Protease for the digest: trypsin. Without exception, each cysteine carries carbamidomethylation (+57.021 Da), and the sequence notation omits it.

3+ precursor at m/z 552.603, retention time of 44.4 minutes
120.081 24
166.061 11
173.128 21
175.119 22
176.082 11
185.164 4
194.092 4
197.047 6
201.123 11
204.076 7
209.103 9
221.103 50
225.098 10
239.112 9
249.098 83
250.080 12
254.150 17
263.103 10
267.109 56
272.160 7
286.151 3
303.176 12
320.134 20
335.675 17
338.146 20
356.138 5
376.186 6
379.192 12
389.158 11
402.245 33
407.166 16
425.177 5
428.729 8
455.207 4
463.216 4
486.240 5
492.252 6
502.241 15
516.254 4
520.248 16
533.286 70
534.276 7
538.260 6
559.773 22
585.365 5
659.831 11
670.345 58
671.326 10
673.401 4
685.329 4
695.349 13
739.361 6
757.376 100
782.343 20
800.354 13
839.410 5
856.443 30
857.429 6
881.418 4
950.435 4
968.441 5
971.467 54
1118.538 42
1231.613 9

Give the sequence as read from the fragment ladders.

Precursor: m/z 552.603; charge: 3+; neutral mass: 1654.787 Da.

y series, read from the C-terminus, starting from water plus a proton (19.018):
y1 175.119: +156.101 = R
y2 303.176: +128.057 = Q
y3 402.245: +99.069 = V
y4 533.286: +131.041 = M
y5 670.345: +137.059 = H
y6 757.376: +87.031 = S
y7 856.443: +99.067 = V
y8 971.467: +115.024 = D
y9 1118.538: +147.071 = F
y10 1231.613: +113.075 = L/I
MH+ minus the last y ion: 424.18 = unidentified residues

b-ion series, N-terminus onward, starting at 1.007 (a proton):
b2 267.109: +266.102 = perhaps E + H (order unknown)
b3 338.146: +71.037 = A
b4 425.177: +87.031 = S
b5 538.260: +113.083 = L/I
b6 685.329: +147.069 = F
b7 800.354: +115.025 = D

So far the sequence reads [gap 266.102]ASLFDVSHMVQR, with masses in place of the unread parts. L stands for leucine or isoleucine, which have the same mass.

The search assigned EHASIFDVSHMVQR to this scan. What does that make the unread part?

EH accounts for the 266.102 gap (calc. 266.102).
Whole peptide: calculated 1654.789 Da, measured 1654.787.

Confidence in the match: 99%
Explained peaks:
175.119	y1
303.176	y2
402.245	y3
533.286	y4
670.345	y5
335.675	y5^2
757.376	y6
379.192	y6^2
856.443	y7
428.729	y7^2
971.467	y8
486.240	y8^2
1118.538	y9
559.773	y9^2
1231.613	y10
659.831	y11^2
695.349	y12^2
267.109	b2
338.146	b3
425.177	b4
538.260	b5
685.329	b6
800.354	b7
286.151	y2-NH3
516.254	y4-NH3
739.361	y6-H2O
839.410	y7-NH3
249.098	b2-H2O
320.134	b3-H2O
407.166	b4-H2O
520.248	b5-H2O
782.343	b7-H2O
881.418	b8-H2O
968.441	b9-H2O
239.112	a2
173.128	int. SI-CO
201.123	int. SI
209.103	int. HA
225.098	int. SH
254.150	int. ASI-H2O
263.103	int. FD
272.160	int. ASI
356.138	int. SHM
376.186	int. IFD
455.207	int. VSHM
463.216	int. SIFD
120.081	Imm-F